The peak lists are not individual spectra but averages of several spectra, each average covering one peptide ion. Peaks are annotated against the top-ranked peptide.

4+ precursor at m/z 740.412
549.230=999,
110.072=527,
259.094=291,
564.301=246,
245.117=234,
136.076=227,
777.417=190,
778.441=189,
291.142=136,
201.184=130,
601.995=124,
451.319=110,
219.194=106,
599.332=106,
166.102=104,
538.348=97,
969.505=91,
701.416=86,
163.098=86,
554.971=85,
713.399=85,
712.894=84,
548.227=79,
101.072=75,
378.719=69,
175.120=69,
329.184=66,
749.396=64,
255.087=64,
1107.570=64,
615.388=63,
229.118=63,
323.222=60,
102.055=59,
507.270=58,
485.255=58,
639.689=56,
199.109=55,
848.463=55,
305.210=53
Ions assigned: 136.076 immonium Y, 778.441 y6, 101.072 immonium Q, 175.120 y1, 1107.570 y9, 615.388 y5, 102.055 immonium E, 305.210 tag ion
Leading candidate: (itraq8)-K(itraq8)LDLDTASSQLADDVYEVVLR - 0.60

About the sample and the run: The sample is from Escherichia coli. The technique used to fragment the peptides was HCD.